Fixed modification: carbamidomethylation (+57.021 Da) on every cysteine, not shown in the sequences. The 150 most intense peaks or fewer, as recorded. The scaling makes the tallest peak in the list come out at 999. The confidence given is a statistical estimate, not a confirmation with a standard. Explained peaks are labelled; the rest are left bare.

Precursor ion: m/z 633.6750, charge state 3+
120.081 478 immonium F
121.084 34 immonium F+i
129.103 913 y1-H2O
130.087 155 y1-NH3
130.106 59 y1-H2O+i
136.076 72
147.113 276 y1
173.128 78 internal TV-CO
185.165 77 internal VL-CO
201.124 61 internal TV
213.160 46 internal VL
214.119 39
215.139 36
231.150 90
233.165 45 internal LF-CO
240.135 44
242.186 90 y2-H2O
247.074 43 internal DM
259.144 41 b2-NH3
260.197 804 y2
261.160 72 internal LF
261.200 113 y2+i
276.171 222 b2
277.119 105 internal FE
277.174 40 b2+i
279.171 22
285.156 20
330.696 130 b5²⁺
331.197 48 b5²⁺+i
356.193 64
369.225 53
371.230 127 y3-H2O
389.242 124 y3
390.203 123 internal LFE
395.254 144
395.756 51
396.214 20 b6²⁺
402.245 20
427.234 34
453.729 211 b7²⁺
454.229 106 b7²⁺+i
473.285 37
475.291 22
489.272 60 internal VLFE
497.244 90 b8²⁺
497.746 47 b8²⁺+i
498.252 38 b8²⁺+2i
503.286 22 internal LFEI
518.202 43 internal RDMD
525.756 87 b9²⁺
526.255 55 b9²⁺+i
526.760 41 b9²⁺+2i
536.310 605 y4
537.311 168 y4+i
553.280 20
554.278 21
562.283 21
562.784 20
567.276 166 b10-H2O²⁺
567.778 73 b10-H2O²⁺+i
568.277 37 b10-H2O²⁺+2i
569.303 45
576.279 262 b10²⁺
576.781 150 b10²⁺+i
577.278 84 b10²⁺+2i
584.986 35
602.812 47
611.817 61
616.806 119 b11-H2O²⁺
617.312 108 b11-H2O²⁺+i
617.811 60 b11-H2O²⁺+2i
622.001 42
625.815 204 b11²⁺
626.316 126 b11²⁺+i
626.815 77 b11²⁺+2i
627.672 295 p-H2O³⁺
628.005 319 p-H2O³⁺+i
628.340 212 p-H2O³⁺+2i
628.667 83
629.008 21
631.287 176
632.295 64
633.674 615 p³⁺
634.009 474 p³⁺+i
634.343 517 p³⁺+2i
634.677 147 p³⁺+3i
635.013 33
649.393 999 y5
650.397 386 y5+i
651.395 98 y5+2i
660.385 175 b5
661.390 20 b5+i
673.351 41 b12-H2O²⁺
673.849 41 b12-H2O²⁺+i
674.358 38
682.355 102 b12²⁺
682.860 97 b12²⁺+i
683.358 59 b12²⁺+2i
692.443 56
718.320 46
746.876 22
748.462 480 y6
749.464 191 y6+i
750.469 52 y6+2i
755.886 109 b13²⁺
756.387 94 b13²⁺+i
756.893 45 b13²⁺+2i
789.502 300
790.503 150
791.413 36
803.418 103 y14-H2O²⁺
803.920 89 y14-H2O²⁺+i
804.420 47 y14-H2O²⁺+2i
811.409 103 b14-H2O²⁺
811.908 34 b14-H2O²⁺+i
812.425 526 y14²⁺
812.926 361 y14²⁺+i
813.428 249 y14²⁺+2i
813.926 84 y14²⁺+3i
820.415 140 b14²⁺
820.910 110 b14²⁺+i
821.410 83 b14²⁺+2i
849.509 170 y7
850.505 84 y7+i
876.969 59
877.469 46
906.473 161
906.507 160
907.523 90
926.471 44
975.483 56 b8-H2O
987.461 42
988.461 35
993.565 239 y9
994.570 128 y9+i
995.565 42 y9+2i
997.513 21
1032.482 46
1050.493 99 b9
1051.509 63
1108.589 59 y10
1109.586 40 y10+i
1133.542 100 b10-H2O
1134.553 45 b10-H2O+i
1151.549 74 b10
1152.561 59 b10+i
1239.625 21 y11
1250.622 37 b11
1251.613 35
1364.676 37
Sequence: FKIRDMDSGTVLFEIK 99%
Mods: none
Chemical formula: C86H139N21O25S
Calculated mass: 1897.9972 Da
Explained intensity: 85%
Backbone bonds with an ion: 12 of 15
Protein match: Protein unc-119 homolog A (UNC119, Q13432)
Location: 91-106
Observed mass: 1898.003 Da
Residues whose order the peaks leave open: F1-K2, I3-D5

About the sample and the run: The sample was prepared from Homo sapiens. Proteins were subjected to digestion with trypsin. The spectra were recorded with HCD fragmentation.